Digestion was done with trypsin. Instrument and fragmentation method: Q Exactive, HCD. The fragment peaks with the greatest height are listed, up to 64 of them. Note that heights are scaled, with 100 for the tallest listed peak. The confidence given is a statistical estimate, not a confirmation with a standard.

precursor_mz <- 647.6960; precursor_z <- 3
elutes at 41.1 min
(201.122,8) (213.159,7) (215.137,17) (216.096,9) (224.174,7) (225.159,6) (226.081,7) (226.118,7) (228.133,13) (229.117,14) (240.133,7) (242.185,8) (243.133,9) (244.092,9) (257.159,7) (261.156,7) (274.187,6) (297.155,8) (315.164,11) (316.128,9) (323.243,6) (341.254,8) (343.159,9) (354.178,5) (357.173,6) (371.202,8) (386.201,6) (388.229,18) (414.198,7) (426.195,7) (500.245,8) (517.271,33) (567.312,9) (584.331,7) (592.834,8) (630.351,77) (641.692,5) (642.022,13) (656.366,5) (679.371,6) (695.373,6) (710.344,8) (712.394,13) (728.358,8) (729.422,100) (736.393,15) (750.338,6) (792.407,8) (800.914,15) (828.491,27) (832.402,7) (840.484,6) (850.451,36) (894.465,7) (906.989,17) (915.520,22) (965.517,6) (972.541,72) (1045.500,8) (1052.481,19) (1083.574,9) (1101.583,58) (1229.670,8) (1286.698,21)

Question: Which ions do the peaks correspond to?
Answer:
y2 +VR 274.187
y3 +N 388.229
y4 +E 517.271
y5 +I 630.351
y6 +V 729.422
y7 +V 828.491
y8 +S 915.520
y9 +G 972.541
y10 +E 1101.583
y11 +K 1229.670
y12 +G 1286.698
y13^2 +A 679.371
y14^2 +N 736.393
y15^2 +E 800.914
y16^2 +V 850.451
y17^2 +I 906.989
b2 +KI 242.185
b3 +V 341.254
b5 +EN 584.331
b7 +AG 712.394
b8 +K 840.484
b13^2 656.366
y2-NH3 257.159
y3-NH3 371.202
y4-NH3 500.245
y10-H2O 1083.574
y15-NH3^2 792.407
b2-H2O 224.174
b2-NH3 225.159
b3-H2O 323.243
b5-NH3 567.312
b7-NH3 695.373
precursor-H2O^3 641.692
precursor-NH3^3 642.022
int VE-CO 201.122
int IV 213.159
int IE-CO 215.137
int EN-CO 216.096
int EN-H2O 226.081
int VE 229.117
int IE 243.133
int EN 244.092
int GKE-H2O 297.155
int GKE 315.164
int VEN 343.159
int IEN 357.173
int AGKE 386.201
int VENA 414.198

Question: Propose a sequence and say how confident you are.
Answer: KIVENAGKEGSVVIENVR
Certainty: 0.99

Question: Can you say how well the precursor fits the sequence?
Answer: The calculated m/z comes out at 647.6970, for an error of -1.5 ppm.

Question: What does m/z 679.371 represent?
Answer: At m/z 679.371 the ion is y13^2, which denotes the last 13 residues (AGKEGSVVIENVR), charge 2+.

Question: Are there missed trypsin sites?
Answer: The peptide has 2, after K1 and K8.